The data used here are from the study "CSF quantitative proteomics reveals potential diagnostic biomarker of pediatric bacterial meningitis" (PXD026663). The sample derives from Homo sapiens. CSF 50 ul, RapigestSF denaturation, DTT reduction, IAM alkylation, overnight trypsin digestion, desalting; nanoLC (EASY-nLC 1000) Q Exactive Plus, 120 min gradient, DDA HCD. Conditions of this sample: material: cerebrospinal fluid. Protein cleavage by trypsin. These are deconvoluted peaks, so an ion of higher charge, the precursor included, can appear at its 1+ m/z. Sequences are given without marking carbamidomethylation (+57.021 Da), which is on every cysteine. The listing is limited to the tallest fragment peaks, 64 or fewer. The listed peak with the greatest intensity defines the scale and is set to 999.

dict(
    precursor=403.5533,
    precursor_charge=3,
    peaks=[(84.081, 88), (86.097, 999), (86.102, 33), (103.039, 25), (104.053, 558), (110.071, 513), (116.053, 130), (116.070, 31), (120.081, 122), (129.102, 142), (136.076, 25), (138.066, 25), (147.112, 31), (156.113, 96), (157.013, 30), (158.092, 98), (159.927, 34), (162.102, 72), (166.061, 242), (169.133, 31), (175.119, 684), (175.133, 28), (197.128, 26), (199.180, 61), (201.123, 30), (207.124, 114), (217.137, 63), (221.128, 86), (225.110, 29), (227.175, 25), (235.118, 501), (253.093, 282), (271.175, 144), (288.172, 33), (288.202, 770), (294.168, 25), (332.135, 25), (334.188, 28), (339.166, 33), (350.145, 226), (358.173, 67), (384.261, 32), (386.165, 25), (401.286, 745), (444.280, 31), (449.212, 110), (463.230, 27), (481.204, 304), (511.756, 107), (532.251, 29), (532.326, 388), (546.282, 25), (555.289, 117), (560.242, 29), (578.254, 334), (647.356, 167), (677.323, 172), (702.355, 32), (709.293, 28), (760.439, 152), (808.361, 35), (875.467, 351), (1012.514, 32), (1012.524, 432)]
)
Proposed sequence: VPHDLDMLLR, probability 99%
Modifications: none; Mass error: -0.2 ppm; Share of listed intensity explained: 83%; Backbone bonds with an ion: 9 of 9; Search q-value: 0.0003; Species: Homo sapiens; Observed mass: 1207.638 Da; Residues whose order the peaks leave open: none
Assignments: 175.119 (y1 +R); 288.202 (y2 +L); 401.286 (y3 +L); 532.326 (y4 +M); 647.356 (y5 +D); 760.439 (y6 +L); 875.467 (y7 +D); 1012.524 (y8 +H); 555.289 (y9(2+) +P); 197.128 (b2 +VP); 334.188 (b3 +H); 449.212 (b4 +D); 225.110 (b4(2+)); 677.323 (b6 +LD); 339.166 (b6(2+)); 808.361 (b7 +M); 158.092 (y1-NH3); 271.175 (y2-NH3); 384.261 (y3-NH3); 546.282 (y9-H2O(2+)); 169.133 (a2); 199.180 (int. LL-CO); 207.124 (int. PH-CO); 227.175 (int. LL); 235.118 (int. PH); 253.093 (int. HD); 350.145 (int. PHD); 463.230 (int. PHDL); 481.204 (int. HDLD); 578.254 (int. PHDLD); 709.293 (int. PHDLDM); 86.097 (Imm-L/I); 104.053 (Imm-M); 110.071 (Imm-H)